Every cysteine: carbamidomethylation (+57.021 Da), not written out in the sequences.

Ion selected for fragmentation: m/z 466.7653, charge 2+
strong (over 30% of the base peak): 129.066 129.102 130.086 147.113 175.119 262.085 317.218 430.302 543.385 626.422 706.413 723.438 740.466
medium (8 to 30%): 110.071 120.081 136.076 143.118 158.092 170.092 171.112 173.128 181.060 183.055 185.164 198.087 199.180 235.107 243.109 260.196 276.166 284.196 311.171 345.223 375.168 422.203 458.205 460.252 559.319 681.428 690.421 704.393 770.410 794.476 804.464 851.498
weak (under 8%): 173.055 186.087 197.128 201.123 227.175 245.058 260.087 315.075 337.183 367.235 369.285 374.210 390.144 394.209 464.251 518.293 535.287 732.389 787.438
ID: GANM[+15.9949]LLGLK, firm
Modifications: oxidation on M4
Precursor mass error: -0.0 ppm
Explained intensity: 53%
Cleavages seen: 7 of 8
Neutral mass: 931.516 Da
Assigned peaks: 129.066 is b2 | 129.102 is y1-H2O | 130.086 is y1-NH3 | 147.113 is y1 | 243.109 is b3 | 260.196 is y2 | 284.196 is LLG internal | 317.218 is y3 | 374.210 is M[+15.9949]LL internal | 375.168 is NM[+15.9949]L internal | 390.144 is b4 | 430.302 is y4 | 543.385 is y5 | 626.422 is y6-CH4SO | 690.421 is y6 | 740.466 is y7-CH4SO | 787.438 is y7-NH3 | 804.464 is y7

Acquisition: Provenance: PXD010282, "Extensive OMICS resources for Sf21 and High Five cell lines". The study's record names Spodoptera frugiperda and Trichoplusia ni. Recorded for this sample: strain: Sf21; material: cells; extract: tryptic peptides, high pH reversed-phase prefractionated; method: MaxQuant Andromeda peak list, HCD FTMS. Proteins were subjected to digestion with trypsin. Note that fragments of known charge are reported as if singly charged.